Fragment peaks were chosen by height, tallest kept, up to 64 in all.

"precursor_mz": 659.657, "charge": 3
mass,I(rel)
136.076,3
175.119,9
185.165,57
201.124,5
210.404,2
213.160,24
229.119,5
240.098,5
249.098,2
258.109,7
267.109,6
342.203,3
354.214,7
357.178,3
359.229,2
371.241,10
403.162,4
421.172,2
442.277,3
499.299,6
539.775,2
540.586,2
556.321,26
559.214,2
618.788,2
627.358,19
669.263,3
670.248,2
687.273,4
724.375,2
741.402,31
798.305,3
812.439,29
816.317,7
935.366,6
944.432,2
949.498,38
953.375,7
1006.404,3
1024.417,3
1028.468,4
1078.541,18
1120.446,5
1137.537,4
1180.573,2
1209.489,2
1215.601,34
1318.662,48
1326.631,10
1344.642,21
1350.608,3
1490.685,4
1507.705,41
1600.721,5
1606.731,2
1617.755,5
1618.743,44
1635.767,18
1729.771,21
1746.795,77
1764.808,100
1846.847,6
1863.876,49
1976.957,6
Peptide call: IVEQYEHEHANAGGAPVR - firm, 99%
Theoretical neutral mass: 1975.9500 Da
Cleavages seen: 16 of 17
Taxon: Candidatus Nitrosocaldus
Precursor neutral mass: 1975.949 Da
Peak labels: y_16+ = 1764.808; y_16-H2O+ = 1746.795; a_2+ = 185.165; y_17+ = 1863.876; y_15-NH3+ = 1618.743; y_14+ = 1507.705; y_10+ = 949.498; y_12+ = 1215.601; y_8+ = 741.402; y_9+ = 812.439; y_6+ = 556.321; b_2+ = 213.160; y_13+ = 1344.642; y_7+ = 627.358; y_15+ = 1635.767; y_11+ = 1078.541; y_13-H2O+ = 1326.631; y_3+ = 371.241; y_1+ = 175.119; int(EQ) = 258.109; y_3-NH3+ = 354.214; y_17-NH3+ = 1846.847; y_5+ = 499.299; int(EH) = 267.109; precursor+ = 1976.957; int(EQ-H2O) = 240.098; int(VE-CO) = 201.124; y_15-H2O+ = 1617.755; int(VE) = 229.119; y_14-NH3+ = 1490.685; int(EQY-H2O) = 403.162; b_8+ = 1028.468; b_3+ = 342.203; int(VEQ) = 357.178; b_11+ = 1350.608; imm Y = 136.076; y_4+ = 442.277; b_15+ = 1606.731; int(EH-H2O) = 249.098; y_11++ = 539.775; y_8-NH3+ = 724.375; int(EQY) = 421.172; b_10++ = 618.788; int(YEHE) = 559.214

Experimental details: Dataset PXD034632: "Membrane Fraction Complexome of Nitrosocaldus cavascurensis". The specimen is from Candidatus Nitrosocaldus cavascurensis. The study investigates the subunit composition of the archaeal ammonia monooxygenase (AMO) complex using blue-native PAGE complexome profiling of membrane protein complexes. This dataset covers the thermophilic ammonia-oxidizing archaeon Nitrosocaldus cavascurensis, grown as a bioreactor batch culture; selected gel bands from one membrane preparation were analysed by mass spectrometry. Recorded for this sample: material: cell membrane fraction; medium: freshwater medium with 1 mM ammonium chloride and 1 mM pyruvate; setting: bioreactor batch culture at 68 °C, pH 7.0; extract: n-dodecyl-beta-D-maltoside solubilized membrane proteins, blue-native PAGE gel bands. Cleaved with trypsin. What were the spectra measured on? Q Exactive HF. The peak lists were processed by MaxQuant, which moves fragments of known charge to their 1+ m/z.